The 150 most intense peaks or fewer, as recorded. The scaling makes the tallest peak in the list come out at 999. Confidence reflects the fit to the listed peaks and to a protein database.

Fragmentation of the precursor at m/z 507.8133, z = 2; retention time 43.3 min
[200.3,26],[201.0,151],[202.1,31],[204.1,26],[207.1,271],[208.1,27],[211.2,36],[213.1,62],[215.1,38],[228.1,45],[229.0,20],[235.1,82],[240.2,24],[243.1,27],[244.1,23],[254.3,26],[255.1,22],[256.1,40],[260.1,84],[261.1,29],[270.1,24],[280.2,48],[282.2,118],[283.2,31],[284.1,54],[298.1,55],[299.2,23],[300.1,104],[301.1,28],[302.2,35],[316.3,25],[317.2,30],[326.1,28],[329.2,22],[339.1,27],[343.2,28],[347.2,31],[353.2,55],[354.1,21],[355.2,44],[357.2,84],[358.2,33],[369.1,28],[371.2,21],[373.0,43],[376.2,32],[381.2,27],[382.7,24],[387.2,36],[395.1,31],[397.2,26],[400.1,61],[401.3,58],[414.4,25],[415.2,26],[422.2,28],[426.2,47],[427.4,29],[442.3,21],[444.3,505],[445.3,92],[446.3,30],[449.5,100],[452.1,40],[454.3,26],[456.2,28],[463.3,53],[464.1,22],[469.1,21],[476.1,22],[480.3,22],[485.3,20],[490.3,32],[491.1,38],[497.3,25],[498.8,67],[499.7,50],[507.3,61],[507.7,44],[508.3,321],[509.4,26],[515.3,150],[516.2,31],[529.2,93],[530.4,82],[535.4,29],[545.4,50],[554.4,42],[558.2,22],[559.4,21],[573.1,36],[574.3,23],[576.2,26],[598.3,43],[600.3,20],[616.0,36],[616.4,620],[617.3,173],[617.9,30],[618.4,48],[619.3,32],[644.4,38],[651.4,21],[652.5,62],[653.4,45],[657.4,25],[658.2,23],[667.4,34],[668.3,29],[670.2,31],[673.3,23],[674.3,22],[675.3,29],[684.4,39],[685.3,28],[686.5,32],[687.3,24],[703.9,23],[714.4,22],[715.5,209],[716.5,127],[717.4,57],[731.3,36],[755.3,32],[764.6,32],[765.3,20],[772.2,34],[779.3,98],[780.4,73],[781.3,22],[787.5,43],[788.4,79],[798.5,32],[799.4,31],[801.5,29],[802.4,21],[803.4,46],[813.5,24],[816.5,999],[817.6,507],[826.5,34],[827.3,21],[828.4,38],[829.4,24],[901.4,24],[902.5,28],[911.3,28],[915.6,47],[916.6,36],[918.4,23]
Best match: VVTVTAPSLK
Assignment confidence: 99%
Competing matches: none
Elemental formula: C46H83N11O14 | Calculated monoisotopic mass: 1013.6121 Da | Error: -0.0 ppm | Residues the ladder does not order: L9-K10
Interpreted peaks: y8 816.5 | y6 616.4 | y8 13C 817.6 | y4 444.3 | y7 715.5 | y6 13C 617.3 | y5 515.3 | y7 13C 716.5 | b3-H2O 282.2 | b3 300.1 | y9-H2O^2 449.5 | y4 13C 445.3 | y2 260.1 | y9 915.6 | y8-H2O 798.5 | y3 347.2 | y5 13C 516.2 | b4-H2O 381.2 | a4 371.2

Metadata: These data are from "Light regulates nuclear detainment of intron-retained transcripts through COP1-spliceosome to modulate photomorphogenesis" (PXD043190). The sample was taken from Arabidopsis thaliana. Conditions of this sample: genotype: DCS5 overexpression (YFP tag); treatment: immunoprecipitation bait DCS5 (YFP tag). The digest was prepared with trypsin. Instrument used: Orbitrap Fusion. Fragmentation used: HCD. MS2 resolution: low (0.5 m/z tolerance).